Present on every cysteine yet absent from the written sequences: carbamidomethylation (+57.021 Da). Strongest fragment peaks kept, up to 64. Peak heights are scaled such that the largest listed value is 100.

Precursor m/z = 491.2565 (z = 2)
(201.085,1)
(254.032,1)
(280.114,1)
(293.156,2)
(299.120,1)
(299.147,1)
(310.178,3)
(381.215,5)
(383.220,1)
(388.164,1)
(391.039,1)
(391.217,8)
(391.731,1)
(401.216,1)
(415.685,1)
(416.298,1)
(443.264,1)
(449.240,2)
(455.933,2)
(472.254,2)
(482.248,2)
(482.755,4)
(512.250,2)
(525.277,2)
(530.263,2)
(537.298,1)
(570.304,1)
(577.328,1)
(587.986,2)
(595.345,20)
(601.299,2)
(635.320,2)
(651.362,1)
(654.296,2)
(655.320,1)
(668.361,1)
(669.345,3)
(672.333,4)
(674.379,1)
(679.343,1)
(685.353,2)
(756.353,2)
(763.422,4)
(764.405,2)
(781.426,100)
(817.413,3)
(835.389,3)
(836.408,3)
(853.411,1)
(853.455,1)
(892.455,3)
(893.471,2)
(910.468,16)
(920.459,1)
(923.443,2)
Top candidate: AEWK[+86.0368]AYK, probability 90%
Modifications: hydroxyisobutyrylation on K4
Monoisotopic mass: 980.4967 Da
Precursor mass error: +1.7 ppm
Bonds covered: 6 of 6
From protein: Transcription factor A, mitochondrial (Tfam, P40630)
Residues: 104-110
Organism: Mus musculus
Precursor neutral mass: 980.498 Da
Peak identities: y2 310.178; y3 381.215; y4 595.345; y5 781.426; y5²⁺ 391.217; y6 910.468; b2 201.085; b4 601.299; b5 672.333; b6 835.389; y5-NH3 764.405; y6-H2O 892.455; precursor-H2O²⁺ 482.248; WK[+86.0368] internal 401.216; K[+86.0368]AY internal 449.240; WK[+86.0368]A internal 472.254; EWK[+86.0368]-H2O internal 512.250; EWK[+86.0368] internal 530.263; WK[+86.0368]AY internal 635.320

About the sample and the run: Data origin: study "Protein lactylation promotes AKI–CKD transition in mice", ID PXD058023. Taxonomy: Mus musculus. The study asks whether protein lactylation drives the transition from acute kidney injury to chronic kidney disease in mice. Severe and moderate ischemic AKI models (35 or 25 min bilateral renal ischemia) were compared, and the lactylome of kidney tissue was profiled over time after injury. Conditions of this sample: material: kidney. Enzyme: trypsin. Analysis was carried out on timsTOF Pro. Processing: isotope clusters collapsed and converted to charge 1; other peaks left as measured.